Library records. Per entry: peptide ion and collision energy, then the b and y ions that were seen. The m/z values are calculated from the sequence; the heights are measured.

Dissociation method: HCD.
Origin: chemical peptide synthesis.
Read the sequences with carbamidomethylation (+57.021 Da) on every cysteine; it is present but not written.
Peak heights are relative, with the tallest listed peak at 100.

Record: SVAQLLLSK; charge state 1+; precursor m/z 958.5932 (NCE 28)
499.287 <100> = b5
612.372 <95> = b6
460.313 <65> = y4
386.203 <48> = b4
725.456 <40> = b7
573.397 <37> = y5
347.229 <34> = y3
772.493 <32> = y7
701.456 <22> = y6
812.488 <17> = b8
187.108 <11> = b2
234.145 <8> = y2
258.145 <7> = b3
147.113 <3> = y1

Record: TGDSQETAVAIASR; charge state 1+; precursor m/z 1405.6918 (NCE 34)
1132.596 <100> = y11
788.462 <27> = y8
175.119 <20> = y1
790.321 <13> = b8
889.390 <12> = b9
960.427 <12> = b10
333.188 <8> = y3
517.309 <7> = y5
687.415 <7> = y7
446.272 <6> = y4
719.284 <6> = b7
1247.623 <6> = y12
618.237 <5> = b6
1045.564 <5> = y10
1073.511 <5> = b11
616.378 <4> = y6
917.505 <4> = y9
262.151 <3> = y2
274.103 <3> = b3
489.194 <3> = b5
361.135 <2> = b4

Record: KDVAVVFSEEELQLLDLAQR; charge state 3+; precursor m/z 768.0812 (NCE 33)
715.410 <100> = y6
602.326 <86> = y5
828.494 <85> = y7
175.119 <53> = y1
487.299 <53> = y4
956.552 <46> = y8
759.440 <35> = b7
374.215 <33> = y3
612.372 <31> = b6
1233.600 <22> = b11
303.178 <19> = y2
513.303 <18> = b5
414.235 <12> = b4
1069.636 <12> = y9
343.198 <11> = b3
244.129 <10> = b2
975.515 <10> = b9
1346.684 <9> = b12
846.472 <8> = b8
617.304 <7> = b11^2

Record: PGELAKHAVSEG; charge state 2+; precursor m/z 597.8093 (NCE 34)
284.124 <100> = b3
452.256 <96> = b9^2
560.293 <78> = b11^2
155.081 <61> = b2
495.772 <58> = b10^2
903.505 <56> = b9
402.722 <54> = b8^2
292.114 <45> = y3
798.410 <45> = y8
804.436 <44> = b8
599.278 <43> = y6
397.208 <42> = b4
727.373 <37> = y7
468.245 <33> = b5
911.495 <33> = y9
1097.559 <30> = y11
596.340 <26> = b6
391.182 <22> = y4
549.283 <20> = y11^2
520.772 <14> = y10^2
462.219 <13> = y5
205.082 <11> = y2

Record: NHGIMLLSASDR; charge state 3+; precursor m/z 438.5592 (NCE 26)
535.247 <100> = y5
666.339 <57> = b6
553.255 <37> = b5
448.215 <25> = y4
377.178 <23> = y3
648.331 <19> = y6
422.215 <16> = b4
175.119 <11> = y1
779.423 <7> = b7
252.109 <6> = b2
309.131 <5> = b3
268.127 <4> = y5^2
333.673 <4> = b6^2
324.669 <3> = y6^2
761.415 <3> = y7
290.146 <2> = y2
433.731 <2> = b8^2

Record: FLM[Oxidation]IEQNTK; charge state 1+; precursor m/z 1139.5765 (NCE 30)
408.195 <100> = b3
619.305 <85> = y5
490.262 <66> = y4
732.389 <42> = y6
362.203 <40> = y3
650.322 <34> = b5
879.424 <26> = y7
261.160 <25> = b2
778.380 <20> = b6
521.279 <16> = b4
248.160 <11> = y2

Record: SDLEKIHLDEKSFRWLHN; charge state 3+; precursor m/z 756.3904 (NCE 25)
791.400 <100> = y12^2
608.815 <95> = y9^2
847.942 <84> = y13^2
999.526 <63> = b16^2
911.989 <51> = y14^2
270.120 <47> = y2
1051.542 <47> = b9
133.061 <44> = y1
654.843 <40> = b11^2
976.510 <40> = y15^2
686.372 <33> = b6
445.193 <30> = b4
544.293 <28> = y8^2
722.870 <28> = y11^2
316.150 <26> = b3
1068.055 <26> = b17^2
959.485 <23> = y7
526.275 <19> = b9^2
590.796 <19> = b10^2
725.384 <16> = y5
698.359 <14> = b12^2
823.431 <14> = b7
1180.584 <14> = b10
203.066 <12> = b2
666.328 <12> = y10^2
573.288 <9> = b5
849.944 <9> = b14^2
872.453 <9> = y6
1033.052 <9> = y16^2
480.246 <7> = y7^2
936.515 <7> = b8
942.984 <7> = b15^2
383.204 <5> = y3

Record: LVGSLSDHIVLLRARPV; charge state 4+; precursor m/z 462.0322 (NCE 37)
688.412 <100> = y12^2
587.383 <87> = y10^2
518.853 <28> = y9^2
644.896 <28> = y11^2
744.954 <19> = y13^2
462.311 <16> = y8^2
816.981 <16> = y15^2
391.924 <13> = y10^3
459.277 <13> = y12^3
215.139 <11> = y2
213.160 <10> = b2
496.972 <7> = y13^3
788.470 <7> = y14^2
412.777 <6> = y7^2
442.277 <6> = y4
525.982 <6> = y14^3
544.990 <6> = y15^3
430.266 <4> = y11^3
923.615 <4> = y8
824.547 <3> = y7
371.240 <2> = y3
711.462 <2> = y6
356.235 <1> = y6^2
598.378 <1> = y5

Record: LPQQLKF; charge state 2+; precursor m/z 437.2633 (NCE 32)
380.721 <100> = y6^2
467.261 <57> = b4
166.086 <44> = y1
760.435 <39> = y6
294.181 <19> = y2
663.382 <18> = y5
535.324 <14> = y4
211.144 <8> = b2
407.265 <8> = y3
580.345 <6> = b5
339.203 <4> = b3
708.440 <1> = b6

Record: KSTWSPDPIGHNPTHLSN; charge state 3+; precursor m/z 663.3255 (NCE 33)
802.373 <100> = b7
220.093 <67> = y2
593.802 <58> = y11^2
668.336 <56> = y6
133.061 <53> = y1
590.293 <44> = b5
159.095 <39> = b3^2
759.870 <31> = b14^2
470.236 <28> = y4
660.820 <28> = b12^2
828.400 <28> = b15^2
216.134 <25> = b2
782.379 <25> = y7
699.842 <22> = y13^2
976.460 <22> = y9
651.315 <19> = y12^2
450.217 <17> = b8^2
503.261 <17> = b4
743.358 <17> = y14^2
333.177 <14> = y3
460.223 <14> = y8^2
488.733 <14> = y9^2
603.799 <14> = b11^2
1069.531 <14> = b10
317.182 <11> = b3
545.275 <8> = y10^2
899.426 <8> = b8
919.438 <8> = y8
1012.510 <8> = b9
1186.596 <8> = y11
571.283 <6> = y5
836.397 <6> = y15^2
930.437 <6> = y17^2
401.690 <3> = b7^2
884.942 <3> = b16^2
886.921 <3> = y16^2

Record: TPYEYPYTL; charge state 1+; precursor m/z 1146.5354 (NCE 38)
362.171 <100> = b3
491.214 <72> = b4
199.108 <36> = b2
233.150 <13> = y2
493.266 <8> = y4
396.213 <4> = y3
654.277 <3> = b5
132.102 <2> = y1
656.329 <2> = y5

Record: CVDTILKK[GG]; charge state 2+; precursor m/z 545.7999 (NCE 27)
831.493 <100> = y6
260.106 <30> = b2
502.335 <24> = y3
716.466 <20> = y5
389.251 <15> = y2
375.133 <12> = b3
615.419 <11> = y4
476.181 <6> = b4
261.156 <4> = y1
930.562 <4> = y7
589.265 <3> = b5
416.250 <2> = y6^2

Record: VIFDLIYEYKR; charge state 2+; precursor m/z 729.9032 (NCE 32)
1246.647 <100> = y9
758.383 <95> = y5
213.160 <68> = b2
871.467 <64> = y6
1099.578 <46> = y8
623.827 <40> = y9^2
984.551 <37> = y7
475.255 <30> = b4
175.119 <21> = y1
595.320 <21> = y4
466.277 <16> = y3
588.339 <12> = b5
680.369 <12> = y10^2
492.779 <11> = y7^2
550.293 <9> = y8^2
303.214 <6> = y2
360.228 <4> = b3
436.237 <3> = y6^2
1359.731 <3> = y10
379.695 <2> = y5^2
701.423 <2> = b6